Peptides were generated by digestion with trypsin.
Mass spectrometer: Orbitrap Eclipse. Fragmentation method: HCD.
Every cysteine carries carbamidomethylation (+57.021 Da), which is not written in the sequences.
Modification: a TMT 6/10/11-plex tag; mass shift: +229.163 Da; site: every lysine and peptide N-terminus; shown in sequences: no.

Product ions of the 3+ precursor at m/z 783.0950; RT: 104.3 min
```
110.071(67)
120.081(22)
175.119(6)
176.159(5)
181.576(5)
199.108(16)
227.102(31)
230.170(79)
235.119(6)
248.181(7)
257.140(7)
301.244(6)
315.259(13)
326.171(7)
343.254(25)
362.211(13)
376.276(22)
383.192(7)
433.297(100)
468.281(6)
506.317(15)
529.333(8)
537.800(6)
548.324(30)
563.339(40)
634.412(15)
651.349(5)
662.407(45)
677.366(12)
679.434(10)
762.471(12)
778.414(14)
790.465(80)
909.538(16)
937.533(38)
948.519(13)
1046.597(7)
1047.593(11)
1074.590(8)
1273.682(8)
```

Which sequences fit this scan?
LYGVQFHPEVGLTEN[Deamidated]GK (confidence 0.99)

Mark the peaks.
376.276 (y1), 433.297 (y2), 548.324 (y3), 677.366 (y4), 778.414 (y5), 948.519 (y7), 1047.593 (y8), 1273.682 (y10), 343.254 (b1), 506.317 (b2), 563.339 (b3), 662.407 (b4), 790.465 (b5), 937.533 (b6), 1074.590 (b7), 537.800 (b7++), 315.259 (a1), 634.412 (a4), 762.471 (a5), 909.538 (a6), 1046.597 (a7), 199.108 (PE-CO internal), 227.102 (PE internal), 235.119 (HP internal), 326.171 (PEV internal), 383.192 (PEVG internal), 110.071 (imm. H), 120.081 (imm. F), 230.170 (tag ion)

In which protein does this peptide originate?
GMP synthase [glutamine-hydrolyzing] (Gmps, Q3THK7), residues 184 to 200.

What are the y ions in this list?
y1, y2, y3, y4, y5, y7, y8 and y10.

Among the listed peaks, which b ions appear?
b1, b2, b3, b4, b5, b6 and b7.

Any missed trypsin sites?
None were missed.